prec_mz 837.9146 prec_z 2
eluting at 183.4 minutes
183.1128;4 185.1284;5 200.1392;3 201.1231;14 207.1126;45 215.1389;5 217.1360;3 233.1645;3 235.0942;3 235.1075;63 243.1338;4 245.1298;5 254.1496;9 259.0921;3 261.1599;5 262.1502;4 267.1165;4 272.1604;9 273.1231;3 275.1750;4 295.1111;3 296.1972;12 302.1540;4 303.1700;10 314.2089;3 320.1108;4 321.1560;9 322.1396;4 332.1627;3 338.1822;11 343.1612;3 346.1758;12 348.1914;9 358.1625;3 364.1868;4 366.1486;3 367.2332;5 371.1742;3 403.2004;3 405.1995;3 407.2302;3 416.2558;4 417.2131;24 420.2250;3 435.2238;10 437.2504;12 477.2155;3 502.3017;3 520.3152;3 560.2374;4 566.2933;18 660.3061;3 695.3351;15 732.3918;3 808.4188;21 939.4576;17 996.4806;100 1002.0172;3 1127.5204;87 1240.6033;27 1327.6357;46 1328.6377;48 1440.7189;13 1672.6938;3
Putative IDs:
  YALSLMGMIEEVYR 99%
Error: -0.6 ppm
Backbone bonds with an ion: 11 of 13
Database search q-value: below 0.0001
Protein: 4-hydroxy-tetrahydrodipicolinate synthase (dapA, Q8KC06)
Residues: 259-272
Protein's organism: Chlorobaculum tepidum
Neutral mass: 1673.815 Da
Interpreted peaks: int(LS-H2O) = 183.1128, int(AL) = 185.1284, int(LS) = 201.1231, a2 = 207.1126, int(IE-CO) = 215.1389, int(LM-CO) = 217.1360, b2 = 235.1075, int(IE) = 243.1338, int(LM) = 245.1298, int(ALS-H2O) = 254.1496, int(EE) = 259.0921, int(ALS) = 272.1604, int(LSL-H2O) = 296.1972, int(LMG) = 302.1540, int(LSL) = 314.2089, int(MGM) = 320.1108, y2-NH3 = 321.1560, int(SLM) = 332.1627, y2 = 338.1822, b3 = 348.1914, int(EEV) = 358.1625, a4 = 407.2302, b4-H2O = 417.2131, y3-NH3 = 420.2250, b4 = 435.2238, y3 = 437.2504, y4 = 566.2933, y5 = 695.3351, y6 = 808.4188, y7 = 939.4576, y8 = 996.4806, y9 = 1127.5204, y10 = 1240.6033, y11 = 1327.6357, y11 M+1 = 1328.6377, y12 = 1440.7189

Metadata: The sample derives from Chlorobaculum tepidum TLS. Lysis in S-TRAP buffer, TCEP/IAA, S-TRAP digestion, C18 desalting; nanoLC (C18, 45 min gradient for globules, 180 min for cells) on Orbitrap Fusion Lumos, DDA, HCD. The sample: material: whole cell lysate; time: 20 hours post incubation. Proteolytic enzyme: trypsin. Precursors were fragmented using HCD.